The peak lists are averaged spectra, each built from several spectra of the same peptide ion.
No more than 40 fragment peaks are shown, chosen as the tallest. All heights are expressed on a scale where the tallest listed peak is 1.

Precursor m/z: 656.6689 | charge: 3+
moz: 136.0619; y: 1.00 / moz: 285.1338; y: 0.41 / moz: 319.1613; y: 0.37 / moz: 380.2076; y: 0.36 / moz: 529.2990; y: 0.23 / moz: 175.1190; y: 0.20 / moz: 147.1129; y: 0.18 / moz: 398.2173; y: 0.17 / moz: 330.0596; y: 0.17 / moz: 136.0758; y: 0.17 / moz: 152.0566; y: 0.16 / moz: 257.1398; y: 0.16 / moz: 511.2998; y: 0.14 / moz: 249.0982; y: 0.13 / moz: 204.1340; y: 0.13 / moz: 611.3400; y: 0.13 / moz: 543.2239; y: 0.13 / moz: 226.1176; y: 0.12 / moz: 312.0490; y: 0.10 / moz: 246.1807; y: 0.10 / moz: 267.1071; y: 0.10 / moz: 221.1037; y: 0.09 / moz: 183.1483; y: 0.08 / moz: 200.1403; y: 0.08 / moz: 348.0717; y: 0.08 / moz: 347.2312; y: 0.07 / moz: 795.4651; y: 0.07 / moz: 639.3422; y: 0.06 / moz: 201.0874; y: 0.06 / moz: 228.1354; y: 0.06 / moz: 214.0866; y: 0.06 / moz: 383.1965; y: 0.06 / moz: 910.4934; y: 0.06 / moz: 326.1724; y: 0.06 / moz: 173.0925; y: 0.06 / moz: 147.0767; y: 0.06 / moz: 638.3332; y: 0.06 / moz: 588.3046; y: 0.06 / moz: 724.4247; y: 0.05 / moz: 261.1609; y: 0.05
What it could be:
1. ADKTTAVAN(+0.98)GQDAITYTVK: 0.90
PTMs: deamidation on N9
Molecular formula: C84H138N22O32
Explained intensity: 15%
Residues whose order the peaks leave open: A1-A6, V7-Q11, T15-Y16
Fragment ions: 136.0758: Y immonium | 147.1129: y1 | 246.1807: y2 | 347.2312: y3 | 588.3046: b6 | 611.3400: y5 | 724.4247: y6 | 795.4651: y7 | 910.4934: y8

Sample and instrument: Sample: Escherichia coli. MS2 fragmentation method: HCD.